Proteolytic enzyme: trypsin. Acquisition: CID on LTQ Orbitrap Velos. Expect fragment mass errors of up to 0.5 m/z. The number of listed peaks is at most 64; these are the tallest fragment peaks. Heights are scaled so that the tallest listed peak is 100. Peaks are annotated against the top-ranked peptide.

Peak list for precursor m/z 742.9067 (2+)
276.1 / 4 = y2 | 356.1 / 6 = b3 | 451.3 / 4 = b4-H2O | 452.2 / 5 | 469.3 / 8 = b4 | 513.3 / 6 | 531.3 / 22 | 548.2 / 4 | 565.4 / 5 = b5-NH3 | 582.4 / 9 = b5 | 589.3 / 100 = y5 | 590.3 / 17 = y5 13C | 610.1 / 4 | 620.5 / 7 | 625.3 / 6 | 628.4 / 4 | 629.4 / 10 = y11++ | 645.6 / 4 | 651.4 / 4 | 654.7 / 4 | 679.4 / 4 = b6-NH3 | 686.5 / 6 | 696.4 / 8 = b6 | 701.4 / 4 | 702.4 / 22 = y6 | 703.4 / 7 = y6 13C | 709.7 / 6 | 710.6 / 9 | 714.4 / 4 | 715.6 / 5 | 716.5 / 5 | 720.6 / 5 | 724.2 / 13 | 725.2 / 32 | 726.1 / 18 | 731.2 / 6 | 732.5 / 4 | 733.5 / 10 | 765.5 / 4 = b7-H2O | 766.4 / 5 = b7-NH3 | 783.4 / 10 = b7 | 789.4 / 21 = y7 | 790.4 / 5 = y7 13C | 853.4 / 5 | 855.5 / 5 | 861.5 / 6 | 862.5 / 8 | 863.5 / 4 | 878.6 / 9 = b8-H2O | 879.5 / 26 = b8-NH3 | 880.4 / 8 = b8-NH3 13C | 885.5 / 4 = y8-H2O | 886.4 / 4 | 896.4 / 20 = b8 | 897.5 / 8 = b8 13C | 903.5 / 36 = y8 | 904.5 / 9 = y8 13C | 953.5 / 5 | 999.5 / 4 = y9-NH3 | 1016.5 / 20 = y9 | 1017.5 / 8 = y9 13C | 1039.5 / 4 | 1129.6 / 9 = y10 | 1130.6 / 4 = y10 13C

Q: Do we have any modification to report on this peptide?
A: The answer is no.

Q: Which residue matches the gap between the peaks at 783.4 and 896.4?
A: The gap equals 113.0 and corresponds to leucine or isoleucine (L/I), which has a residue mass of 113.1.

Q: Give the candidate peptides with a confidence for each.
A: INQLLNSLPSETR (99%)